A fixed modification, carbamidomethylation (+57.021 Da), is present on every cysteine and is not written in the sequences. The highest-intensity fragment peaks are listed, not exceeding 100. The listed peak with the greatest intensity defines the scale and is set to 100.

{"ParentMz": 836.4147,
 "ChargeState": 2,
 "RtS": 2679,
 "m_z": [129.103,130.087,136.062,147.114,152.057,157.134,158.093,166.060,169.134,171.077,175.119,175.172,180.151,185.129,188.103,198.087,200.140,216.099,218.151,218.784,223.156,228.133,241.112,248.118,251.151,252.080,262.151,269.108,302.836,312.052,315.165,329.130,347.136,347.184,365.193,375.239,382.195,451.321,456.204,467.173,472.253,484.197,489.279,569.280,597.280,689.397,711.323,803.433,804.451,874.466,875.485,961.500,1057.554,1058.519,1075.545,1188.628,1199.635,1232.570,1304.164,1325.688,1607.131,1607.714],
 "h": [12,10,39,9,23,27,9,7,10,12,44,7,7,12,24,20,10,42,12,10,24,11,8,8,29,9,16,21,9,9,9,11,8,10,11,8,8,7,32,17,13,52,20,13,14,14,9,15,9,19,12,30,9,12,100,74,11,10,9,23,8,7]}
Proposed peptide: NTMHLNSANSINISR (99%)
Molecular formula: C67H114N24O24S | Error: -0.6 ppm | Share of listed intensity explained: 69% | Backbone bonds with an ion: 12 of 14 | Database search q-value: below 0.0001 | From protein: Threonine synthase (thrC, B4F2U9) | Protein's organism: Proteus mirabilis | Stretches of unproven order: N1-T2, S10-I11
Labelled peaks: y1-NH3 158.093 | y1 175.119 | a2 188.103 | b2-H2O 198.087 | LN-CO internal 200.140 | b2 216.099 | HL-CO internal 223.156 | LN internal 228.133 | MH-CO internal 241.112 | HL internal 251.151 | y2 262.151 | MH internal 269.108 | LNS internal 315.165 | b3-H2O 329.130 | b3 347.136 | HLN internal 365.193 | y3 375.239 | a4 456.204 | b4-NH3 467.173 | y4-NH3 472.253 | b4 484.197 | y4 489.279 | b5 597.280 | y6 689.397 | b6 711.323 | y7 803.433 | y8 874.466 | y9 961.500 | y10-H2O 1057.554 | y10-NH3 1058.519 | y10 1075.545 | y11 1188.628 | y12 1325.688

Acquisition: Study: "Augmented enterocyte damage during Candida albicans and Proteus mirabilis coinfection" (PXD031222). Species listed for the study: Candida albicans and Proteus mirabilis HI4320. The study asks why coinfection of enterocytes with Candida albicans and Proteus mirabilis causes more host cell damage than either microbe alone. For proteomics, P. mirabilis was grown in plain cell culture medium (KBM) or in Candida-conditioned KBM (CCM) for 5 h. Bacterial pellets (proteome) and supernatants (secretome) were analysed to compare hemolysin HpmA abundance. The sample: strain: HI4320; medium: KBM cell culture medium; treatment: none (unconditioned medium); time: 5 h. The proteins were cleaved with trypsin. Data acquired on Q Exactive HF.